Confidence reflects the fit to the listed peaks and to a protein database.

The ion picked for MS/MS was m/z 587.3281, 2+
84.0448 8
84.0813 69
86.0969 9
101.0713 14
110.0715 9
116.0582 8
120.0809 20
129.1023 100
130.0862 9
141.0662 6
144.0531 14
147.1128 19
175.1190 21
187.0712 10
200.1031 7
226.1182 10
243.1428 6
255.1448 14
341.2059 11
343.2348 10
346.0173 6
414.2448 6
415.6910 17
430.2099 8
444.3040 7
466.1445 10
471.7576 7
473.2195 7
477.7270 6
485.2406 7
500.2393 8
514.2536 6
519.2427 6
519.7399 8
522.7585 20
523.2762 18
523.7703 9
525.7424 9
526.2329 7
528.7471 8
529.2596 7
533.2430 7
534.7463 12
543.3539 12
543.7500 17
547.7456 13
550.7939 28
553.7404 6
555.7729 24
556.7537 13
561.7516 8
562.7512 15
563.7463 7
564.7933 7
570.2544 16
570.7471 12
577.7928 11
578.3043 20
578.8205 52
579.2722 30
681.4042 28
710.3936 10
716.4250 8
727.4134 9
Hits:
1. KFGNPGERLR [fairly high]
Modified residues: none
Chemical formula: C51H84N18O14
Theoretical neutral mass: 1172.6414 Da
Share of listed intensity explained: 25%
Bond coverage: 4 of 9
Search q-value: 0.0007
Protein's organism: Mus musculus
Fragment ions:
84.0813: imm K-NH3
578.8205: precursor-NH3++
175.1190: y1+
120.0809: imm F
523.2762: y9++
710.3936: y6-NH3+
727.4134: y6+
86.0969: imm L/I
84.0448: imm E-H2O
430.2099: b4-NH3+
444.3040: y3+

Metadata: This sample is of Mus musculus origin. Conditions of this sample: strain: NRAS-mutated mouse melanoma cells; material: cultured melanoma cells; medium: HAM F-12 with 10% fetal bovine serum; extract: anti-ARAF immunoprecipitation, on-bead tryptic digest. Digestion: trypsin. The fragmentation method was HCD, and the measurements were made on Q Exactive HF-X.